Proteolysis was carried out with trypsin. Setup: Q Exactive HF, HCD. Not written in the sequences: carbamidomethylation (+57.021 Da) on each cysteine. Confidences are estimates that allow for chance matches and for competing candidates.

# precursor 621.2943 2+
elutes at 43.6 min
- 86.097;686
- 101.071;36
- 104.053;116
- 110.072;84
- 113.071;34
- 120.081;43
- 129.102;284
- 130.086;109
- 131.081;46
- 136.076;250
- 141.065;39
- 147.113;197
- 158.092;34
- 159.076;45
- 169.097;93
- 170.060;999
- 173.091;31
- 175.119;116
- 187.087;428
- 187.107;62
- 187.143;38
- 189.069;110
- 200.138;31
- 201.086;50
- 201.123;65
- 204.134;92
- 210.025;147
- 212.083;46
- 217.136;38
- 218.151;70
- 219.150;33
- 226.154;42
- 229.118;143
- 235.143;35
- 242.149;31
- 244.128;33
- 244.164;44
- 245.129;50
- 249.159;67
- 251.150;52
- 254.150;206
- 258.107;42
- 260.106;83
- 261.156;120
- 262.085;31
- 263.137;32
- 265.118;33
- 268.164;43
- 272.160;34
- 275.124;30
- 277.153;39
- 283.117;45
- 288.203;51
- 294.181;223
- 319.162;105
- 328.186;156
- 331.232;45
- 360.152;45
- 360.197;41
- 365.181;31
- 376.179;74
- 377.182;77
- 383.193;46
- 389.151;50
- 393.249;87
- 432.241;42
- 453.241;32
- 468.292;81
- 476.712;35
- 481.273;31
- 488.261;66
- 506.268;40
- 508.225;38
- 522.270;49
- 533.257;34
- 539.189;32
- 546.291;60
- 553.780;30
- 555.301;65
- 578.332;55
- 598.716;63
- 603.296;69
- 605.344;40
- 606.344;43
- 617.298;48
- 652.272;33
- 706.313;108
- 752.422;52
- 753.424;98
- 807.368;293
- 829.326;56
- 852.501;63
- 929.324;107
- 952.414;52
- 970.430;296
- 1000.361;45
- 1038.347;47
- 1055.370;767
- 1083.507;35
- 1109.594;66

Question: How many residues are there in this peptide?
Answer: The peptide has 11 residues.

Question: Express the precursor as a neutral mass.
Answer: 1240.574 Da, where the mass equals 2 times (m/z − 1.00728).

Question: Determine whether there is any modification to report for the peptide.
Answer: No, nothing to report.

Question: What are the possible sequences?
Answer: GTIYTCNIDGK [0.99]

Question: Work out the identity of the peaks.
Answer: 86.097 is immonium L/I; 129.102 is y1-18; 130.086 is y1-17; 131.081 is a2; 136.076 is immonium Y; 141.065 is b2-18; 147.113 is y1; 159.076 is b2; 187.107 is y2-17; 204.134 is y2; 244.164 is a3; 254.150 is b3-18; 272.160 is b3; 319.162 is y3; 432.241 is y4; 476.712 is y8-18^2+; 533.257 is y9-18^2+; 539.189 is int YTCN; 546.291 is y5; 706.313 is y6; 807.368 is y7; 952.414 is y8-18; 970.430 is y8; 1083.507 is y9
Probably mixed in: MGAEVFHHLAK/2 at m/z 620.32, with 189.069 is b2; 218.151 is y2; 260.106 is b3; 331.232 is y3; 389.151 is b4; 468.292 is y4; 752.422 is y6